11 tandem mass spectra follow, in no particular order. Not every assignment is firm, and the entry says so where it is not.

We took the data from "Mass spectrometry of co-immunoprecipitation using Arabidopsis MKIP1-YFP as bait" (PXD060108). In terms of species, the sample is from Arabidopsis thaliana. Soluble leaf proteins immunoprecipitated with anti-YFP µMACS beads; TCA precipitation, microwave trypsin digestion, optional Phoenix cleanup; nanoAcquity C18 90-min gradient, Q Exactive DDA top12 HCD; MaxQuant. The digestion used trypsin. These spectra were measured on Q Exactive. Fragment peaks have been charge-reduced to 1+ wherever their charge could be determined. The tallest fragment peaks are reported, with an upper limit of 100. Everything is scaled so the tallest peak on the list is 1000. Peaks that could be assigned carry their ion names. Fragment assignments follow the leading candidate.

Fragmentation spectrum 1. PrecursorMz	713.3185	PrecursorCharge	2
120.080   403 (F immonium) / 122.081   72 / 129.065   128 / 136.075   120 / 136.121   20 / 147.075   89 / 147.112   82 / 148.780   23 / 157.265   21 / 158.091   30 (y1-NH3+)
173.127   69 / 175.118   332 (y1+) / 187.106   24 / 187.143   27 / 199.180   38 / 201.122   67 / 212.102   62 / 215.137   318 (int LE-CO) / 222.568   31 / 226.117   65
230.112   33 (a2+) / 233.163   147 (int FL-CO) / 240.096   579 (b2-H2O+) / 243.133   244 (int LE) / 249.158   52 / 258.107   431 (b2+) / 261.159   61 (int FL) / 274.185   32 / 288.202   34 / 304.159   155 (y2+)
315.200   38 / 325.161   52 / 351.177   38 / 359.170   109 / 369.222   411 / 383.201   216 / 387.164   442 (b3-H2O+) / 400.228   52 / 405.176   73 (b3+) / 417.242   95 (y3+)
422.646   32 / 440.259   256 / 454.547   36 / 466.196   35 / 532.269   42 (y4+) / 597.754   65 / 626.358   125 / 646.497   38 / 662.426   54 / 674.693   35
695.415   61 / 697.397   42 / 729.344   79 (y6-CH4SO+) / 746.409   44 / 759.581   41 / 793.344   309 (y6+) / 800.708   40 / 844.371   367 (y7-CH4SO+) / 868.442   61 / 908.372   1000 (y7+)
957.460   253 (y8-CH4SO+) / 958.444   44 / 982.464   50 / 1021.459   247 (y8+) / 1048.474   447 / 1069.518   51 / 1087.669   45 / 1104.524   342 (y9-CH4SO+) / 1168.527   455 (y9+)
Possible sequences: {"EQFLDNM(+15.99)DLER": "99%"}
Modifications: oxidation on M7; Formula: C59H92N16O23S; Order taken from the database: E1-Q2, N6-M7

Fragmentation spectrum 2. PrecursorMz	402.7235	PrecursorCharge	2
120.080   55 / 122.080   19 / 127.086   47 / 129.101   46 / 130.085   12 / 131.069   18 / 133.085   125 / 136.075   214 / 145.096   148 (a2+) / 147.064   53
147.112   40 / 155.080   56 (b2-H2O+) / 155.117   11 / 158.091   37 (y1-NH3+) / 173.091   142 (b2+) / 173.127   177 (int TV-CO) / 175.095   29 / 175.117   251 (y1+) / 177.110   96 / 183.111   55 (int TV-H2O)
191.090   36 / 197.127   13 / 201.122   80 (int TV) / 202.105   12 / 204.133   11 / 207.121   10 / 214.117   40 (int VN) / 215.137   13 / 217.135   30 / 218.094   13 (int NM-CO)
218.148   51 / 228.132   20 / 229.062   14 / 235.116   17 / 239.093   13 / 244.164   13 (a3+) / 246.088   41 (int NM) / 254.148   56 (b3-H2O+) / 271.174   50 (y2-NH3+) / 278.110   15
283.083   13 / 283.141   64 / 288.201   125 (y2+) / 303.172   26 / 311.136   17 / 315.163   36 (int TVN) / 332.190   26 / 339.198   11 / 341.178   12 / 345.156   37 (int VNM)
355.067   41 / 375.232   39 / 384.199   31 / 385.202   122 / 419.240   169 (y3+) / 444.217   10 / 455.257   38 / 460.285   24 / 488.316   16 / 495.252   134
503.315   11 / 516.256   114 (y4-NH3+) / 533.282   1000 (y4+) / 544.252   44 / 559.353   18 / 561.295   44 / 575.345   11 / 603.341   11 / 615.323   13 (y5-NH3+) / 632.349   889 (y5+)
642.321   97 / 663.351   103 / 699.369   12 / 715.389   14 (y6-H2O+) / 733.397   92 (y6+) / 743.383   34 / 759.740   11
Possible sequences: {"ATVNMLR": "99%"}
Modifications: none; Formula: C33H61N11O10S; Order taken from the database: none

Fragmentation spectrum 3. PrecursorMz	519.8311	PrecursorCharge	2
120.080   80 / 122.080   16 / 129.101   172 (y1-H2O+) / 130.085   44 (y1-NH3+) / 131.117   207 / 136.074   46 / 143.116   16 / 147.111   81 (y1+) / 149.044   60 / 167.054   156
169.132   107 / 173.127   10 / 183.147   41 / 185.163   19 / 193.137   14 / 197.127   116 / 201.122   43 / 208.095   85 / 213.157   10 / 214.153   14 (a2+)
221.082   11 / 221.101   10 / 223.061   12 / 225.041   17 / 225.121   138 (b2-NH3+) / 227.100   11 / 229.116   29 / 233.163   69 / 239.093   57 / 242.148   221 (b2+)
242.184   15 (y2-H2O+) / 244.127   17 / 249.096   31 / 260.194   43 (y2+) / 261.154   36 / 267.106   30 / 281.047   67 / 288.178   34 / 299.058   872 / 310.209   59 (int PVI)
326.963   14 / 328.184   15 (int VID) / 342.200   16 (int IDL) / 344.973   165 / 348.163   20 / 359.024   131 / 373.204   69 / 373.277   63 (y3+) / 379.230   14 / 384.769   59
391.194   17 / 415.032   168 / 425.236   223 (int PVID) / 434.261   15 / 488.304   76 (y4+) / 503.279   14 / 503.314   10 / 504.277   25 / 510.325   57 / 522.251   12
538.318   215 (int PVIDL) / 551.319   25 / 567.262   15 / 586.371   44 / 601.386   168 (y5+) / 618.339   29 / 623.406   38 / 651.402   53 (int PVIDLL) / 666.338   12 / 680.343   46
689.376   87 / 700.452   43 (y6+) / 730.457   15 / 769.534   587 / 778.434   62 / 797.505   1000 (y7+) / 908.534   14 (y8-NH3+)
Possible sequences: {"LQPVIDLLK": "99%"}
Modifications: none; Formula: C49H87N11O13; Order taken from the database: L1-Q2

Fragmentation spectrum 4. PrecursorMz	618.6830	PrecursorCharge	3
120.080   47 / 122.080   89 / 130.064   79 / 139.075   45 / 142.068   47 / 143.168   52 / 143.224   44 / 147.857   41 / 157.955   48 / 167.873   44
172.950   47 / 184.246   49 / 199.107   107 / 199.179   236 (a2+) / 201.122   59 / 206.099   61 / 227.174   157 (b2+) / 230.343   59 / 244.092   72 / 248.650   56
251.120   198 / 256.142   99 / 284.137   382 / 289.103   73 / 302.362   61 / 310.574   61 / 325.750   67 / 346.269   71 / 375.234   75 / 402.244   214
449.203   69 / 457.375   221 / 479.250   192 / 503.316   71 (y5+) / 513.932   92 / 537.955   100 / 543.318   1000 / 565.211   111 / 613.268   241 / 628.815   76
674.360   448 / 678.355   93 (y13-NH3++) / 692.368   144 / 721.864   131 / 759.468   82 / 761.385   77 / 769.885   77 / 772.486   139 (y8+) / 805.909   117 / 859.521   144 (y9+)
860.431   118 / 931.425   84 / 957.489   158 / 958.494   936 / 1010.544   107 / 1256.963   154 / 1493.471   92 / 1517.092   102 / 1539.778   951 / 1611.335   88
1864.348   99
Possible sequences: {"LLASPWTPESGLVTAALK": "90%"}
Modifications: none; Formula: C86H140N20O25; Order taken from the database: A3-E9, G11-V13, T14-K18

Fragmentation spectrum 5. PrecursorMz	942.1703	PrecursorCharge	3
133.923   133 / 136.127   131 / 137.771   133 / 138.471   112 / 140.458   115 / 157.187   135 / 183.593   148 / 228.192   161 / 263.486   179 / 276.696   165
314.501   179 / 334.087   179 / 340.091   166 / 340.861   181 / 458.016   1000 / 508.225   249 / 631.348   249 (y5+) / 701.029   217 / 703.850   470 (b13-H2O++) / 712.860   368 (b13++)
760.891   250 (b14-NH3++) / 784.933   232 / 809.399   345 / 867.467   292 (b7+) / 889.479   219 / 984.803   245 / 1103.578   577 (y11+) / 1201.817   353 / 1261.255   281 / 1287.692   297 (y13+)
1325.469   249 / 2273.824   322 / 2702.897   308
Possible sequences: {"FLQLHLDPASSNTLLASGSGAITQNLR": "60%"}

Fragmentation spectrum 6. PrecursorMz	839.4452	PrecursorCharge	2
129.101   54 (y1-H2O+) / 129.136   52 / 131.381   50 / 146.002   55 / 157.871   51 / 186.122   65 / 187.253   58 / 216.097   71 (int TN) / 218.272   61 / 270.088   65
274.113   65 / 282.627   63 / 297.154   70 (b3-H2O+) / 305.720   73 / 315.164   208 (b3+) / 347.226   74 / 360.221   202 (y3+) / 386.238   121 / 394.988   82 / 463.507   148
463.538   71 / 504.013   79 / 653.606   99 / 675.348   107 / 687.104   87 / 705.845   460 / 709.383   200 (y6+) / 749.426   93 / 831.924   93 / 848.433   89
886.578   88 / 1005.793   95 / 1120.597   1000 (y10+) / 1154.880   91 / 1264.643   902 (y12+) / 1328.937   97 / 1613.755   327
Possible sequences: {"VTNVGSPNSIYSVNVK": "90%"}
Modifications: none; Formula: C73H120N20O25; Order taken from the database: V1-N3, G5-S6, P7-I10, Y11-V13, N14-K16

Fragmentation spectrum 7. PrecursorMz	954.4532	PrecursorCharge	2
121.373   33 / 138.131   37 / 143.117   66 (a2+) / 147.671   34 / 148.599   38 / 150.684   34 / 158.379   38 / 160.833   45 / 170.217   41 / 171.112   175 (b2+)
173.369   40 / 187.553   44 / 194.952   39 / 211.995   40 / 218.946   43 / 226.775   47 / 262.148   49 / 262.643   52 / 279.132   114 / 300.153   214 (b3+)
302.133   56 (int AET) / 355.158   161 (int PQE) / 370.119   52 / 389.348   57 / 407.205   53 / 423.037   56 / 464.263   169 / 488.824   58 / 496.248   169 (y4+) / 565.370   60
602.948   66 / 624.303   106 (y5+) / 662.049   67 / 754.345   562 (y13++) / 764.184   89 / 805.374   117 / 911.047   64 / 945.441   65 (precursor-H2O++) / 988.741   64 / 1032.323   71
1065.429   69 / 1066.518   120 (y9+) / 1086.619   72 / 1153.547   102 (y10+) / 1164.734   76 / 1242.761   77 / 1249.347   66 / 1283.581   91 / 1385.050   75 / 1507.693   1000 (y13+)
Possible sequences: {"VAETPQESAEEIQSYAR": "90%"}
Modifications: none; Formula: C80H126N22O32; Order taken from the database: V1-A2, P5-E7, A9-I12, S14-R17

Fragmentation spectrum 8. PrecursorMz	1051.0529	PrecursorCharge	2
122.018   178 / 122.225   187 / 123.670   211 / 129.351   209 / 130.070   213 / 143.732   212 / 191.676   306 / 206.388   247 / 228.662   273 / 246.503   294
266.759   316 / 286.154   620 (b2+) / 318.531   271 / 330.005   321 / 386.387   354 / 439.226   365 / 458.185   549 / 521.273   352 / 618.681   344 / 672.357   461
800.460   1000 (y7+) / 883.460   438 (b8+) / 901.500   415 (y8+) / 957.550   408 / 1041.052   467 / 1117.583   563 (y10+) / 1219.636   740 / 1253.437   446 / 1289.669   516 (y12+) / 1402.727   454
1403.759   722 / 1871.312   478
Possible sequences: {"VWADQVLATDTTPGTWIVK": "90%"}
Modifications: none; Formula: C97H149N23O29; Order taken from the database: V1-W2, A3-L7, D10-T11, P13-K19

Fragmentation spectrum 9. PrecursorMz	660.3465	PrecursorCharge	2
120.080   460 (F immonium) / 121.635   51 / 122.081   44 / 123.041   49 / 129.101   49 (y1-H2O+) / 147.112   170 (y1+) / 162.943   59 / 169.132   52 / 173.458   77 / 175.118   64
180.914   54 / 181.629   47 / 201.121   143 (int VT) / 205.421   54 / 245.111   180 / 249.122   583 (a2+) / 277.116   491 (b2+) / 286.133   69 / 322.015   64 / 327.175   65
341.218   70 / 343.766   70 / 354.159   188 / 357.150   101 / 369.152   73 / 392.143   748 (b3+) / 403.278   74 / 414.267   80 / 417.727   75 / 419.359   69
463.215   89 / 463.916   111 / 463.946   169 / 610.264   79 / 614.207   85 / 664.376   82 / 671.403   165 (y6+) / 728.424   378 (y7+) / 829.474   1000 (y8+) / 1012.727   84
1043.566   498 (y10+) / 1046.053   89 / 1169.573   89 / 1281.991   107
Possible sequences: {"FEDVTGPNTVIK": "99%"}
Modifications: none; Formula: C59H94N14O20; Order taken from the database: F1-E2, P7-I11

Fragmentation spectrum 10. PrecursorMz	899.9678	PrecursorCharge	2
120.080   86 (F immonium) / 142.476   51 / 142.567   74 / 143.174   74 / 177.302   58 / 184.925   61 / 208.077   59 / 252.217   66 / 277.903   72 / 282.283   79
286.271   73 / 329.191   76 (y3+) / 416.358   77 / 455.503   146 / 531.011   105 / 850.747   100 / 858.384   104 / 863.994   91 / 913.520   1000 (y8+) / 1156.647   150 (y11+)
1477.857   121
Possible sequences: {"FSNFFGSVPIFNIPGR": "60%"}

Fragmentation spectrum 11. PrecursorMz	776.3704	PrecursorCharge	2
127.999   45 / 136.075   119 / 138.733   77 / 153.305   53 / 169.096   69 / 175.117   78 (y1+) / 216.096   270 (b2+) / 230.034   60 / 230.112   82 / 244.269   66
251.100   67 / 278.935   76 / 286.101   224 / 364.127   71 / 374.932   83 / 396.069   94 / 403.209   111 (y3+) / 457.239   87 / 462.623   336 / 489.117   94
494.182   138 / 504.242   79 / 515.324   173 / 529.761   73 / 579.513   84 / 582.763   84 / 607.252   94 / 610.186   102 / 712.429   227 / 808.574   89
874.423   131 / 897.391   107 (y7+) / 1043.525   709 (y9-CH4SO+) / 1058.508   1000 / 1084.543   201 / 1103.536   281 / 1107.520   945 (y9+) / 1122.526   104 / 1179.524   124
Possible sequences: {"SQQTPIFM(+15.99)AEPMR": "90%"}
Modifications: oxidation on M8; Formula: C66H106N18O21S2; Order taken from the database: S1-Q2, Q3-T4, P5-I6, F7-E10, P11-M12